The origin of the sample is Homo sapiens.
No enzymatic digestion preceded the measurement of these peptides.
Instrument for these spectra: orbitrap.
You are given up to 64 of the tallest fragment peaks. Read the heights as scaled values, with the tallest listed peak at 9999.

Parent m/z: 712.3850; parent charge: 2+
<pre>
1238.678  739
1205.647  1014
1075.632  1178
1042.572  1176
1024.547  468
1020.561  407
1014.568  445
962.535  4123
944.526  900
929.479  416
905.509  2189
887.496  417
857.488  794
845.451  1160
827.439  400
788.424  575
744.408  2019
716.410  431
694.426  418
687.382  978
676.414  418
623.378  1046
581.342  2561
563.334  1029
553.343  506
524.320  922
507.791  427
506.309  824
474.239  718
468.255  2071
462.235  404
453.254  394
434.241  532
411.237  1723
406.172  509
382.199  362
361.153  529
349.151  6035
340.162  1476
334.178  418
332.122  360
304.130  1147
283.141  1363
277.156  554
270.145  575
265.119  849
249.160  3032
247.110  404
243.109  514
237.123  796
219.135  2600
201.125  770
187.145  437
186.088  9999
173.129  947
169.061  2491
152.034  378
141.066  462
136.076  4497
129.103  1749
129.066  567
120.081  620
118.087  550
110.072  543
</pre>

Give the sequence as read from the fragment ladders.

Precursor m/z 712.3850 at 2+ works out to 1422.755 Da neutral mass.

y ions in order from the C-terminus, measured from water plus a proton (19.018):
y1 118.087: +99.069 = V
y2 219.135: +101.048 = T
y3 382.199: +163.064 = Y
y5 623.378: +241.179 = possibly K + L/I (order not shown)
y? 905.509: +282.131 = a gap, left open
y? 962.535: +57.026 = G
y? 1075.632: +113.097 = L/I
y? 1238.678: +163.046 = Y
End of the y ladder to MH+: 185.08 = possibly A + N, or G + Q (order not shown)

b series (read from the N-terminus; start 1.007, a proton):
b2 186.088: +185.081 = possibly A + N, or G + Q (order not shown)
b3 349.151: +163.063 = Y
b4 462.235: +113.084 = L/I
b? 929.479: +467.244 = a gap, left open
b? 1042.572: +113.093 = L/I
b? 1205.647: +163.075 = Y
MH+ less water exceeds the last b ion by 200.11, corresponding to possibly L/I + S, or T + V (order not shown)

From b 929.479, y 623.378 and the neutral mass: 128.09 = K

From these steps alone: (185.081 Da)YLG(282.131 Da)KLYTV. Leu and Ile weigh the same, so both are written L.

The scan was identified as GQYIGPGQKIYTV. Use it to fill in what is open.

The gap of 185.081 is GQ, calculated 185.080.
The gap of 282.131 is PGQ, calculated 282.133.
Its calculated mass is 1422.751 Da, and the precursor gives 1422.755.

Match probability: 0.99
Marked peaks: 118.09 is y1, 136.08 is imm. Y, 169.06 is b2-NH3, 186.09 is b2, 201.13 is y2-H2O, 219.14 is y2, 237.12 is internal YT-CO, 247.11 is internal YT-H2O, 249.16 is internal YI-CO, 265.12 is internal YT, 277.16 is internal YI, 283.14 is internal PGQ, 332.12 is b3-NH3, 334.18 is internal YIG, 340.16 is internal GPGQ, 349.15 is b3, 382.20 is y3, 411.24 is internal PGQK, 434.24 is a4, 453.25 is y8²⁺, 462.24 is b4, 524.32 is internal PGQKI, 623.38 is y5, 687.38 is internal PGQKIY, 887.50 is y8-H2O, 905.51 is y8, 929.48 is b9, 944.53 is y9-H2O, 962.54 is y9, 1024.55 is b10-H2O, 1042.57 is b10, 1075.63 is y10, 1205.65 is b11, 1238.68 is y11